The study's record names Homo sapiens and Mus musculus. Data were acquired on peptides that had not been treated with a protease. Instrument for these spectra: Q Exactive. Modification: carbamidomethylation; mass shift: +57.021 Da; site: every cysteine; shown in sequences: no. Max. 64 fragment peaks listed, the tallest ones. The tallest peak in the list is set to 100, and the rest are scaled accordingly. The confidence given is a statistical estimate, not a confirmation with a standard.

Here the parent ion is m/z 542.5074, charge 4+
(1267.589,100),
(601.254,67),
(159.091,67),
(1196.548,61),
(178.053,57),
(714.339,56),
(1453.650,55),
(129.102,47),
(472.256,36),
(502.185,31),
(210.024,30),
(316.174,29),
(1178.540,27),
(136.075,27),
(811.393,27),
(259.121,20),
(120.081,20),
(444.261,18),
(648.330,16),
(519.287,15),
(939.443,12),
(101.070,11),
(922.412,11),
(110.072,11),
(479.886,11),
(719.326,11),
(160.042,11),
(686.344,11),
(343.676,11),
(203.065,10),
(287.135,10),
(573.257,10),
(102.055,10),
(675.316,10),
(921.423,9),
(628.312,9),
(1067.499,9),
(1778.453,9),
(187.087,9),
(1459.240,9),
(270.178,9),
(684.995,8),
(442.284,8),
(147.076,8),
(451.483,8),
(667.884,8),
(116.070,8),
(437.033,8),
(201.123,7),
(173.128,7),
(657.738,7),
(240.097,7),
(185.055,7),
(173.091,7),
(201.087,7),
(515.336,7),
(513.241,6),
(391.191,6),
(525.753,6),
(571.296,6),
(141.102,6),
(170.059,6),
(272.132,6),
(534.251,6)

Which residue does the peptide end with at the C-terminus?
Serine, symbol S.

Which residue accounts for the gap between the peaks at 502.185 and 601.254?
A residue mass of 99.068, that of valine (V), matches the observed gap of 99.069.

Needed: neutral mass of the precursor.
2166.000 Da, where the mass equals 4 times (m/z − 1.00728).

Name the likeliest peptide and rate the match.
  DDDRVIWAEQQYEKERS: 99%

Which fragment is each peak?
ion	m/z
y10	1267.589
b5	601.254
W immonium	159.091
y9	1196.548
b6	714.339
y11	1453.650
b4	502.185
y9-H2O	1178.540
Y immonium	136.075
y6	811.393
y5	648.330
y4	519.287
y7	939.443
Q immonium	101.070
y7-NH3	922.412
a6	686.344
a2	203.065
a5	573.257
E immonium	102.055
y7-H2O	921.423
y8	1067.499
int. AE-CO	173.091
int. AE	201.087
y3	391.191
y8-NH3(2+)	525.753
int. DR	272.132
y8(2+)	534.251

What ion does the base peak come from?
Peak m/z 1267.589 -> y10: the last 10 residues (AEQQYEKERS), charge 1+.

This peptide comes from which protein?
Neuroendocrine convertase 1 (PCSK1, P29120, Homo sapiens), residues 92 to 108.

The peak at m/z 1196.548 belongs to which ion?
At m/z 1196.548 the ion is y9, which denotes the last 9 residues (EQQYEKERS), charge 1+.

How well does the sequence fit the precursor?
Calculated m/z: 542.5067; error: +1.3 ppm.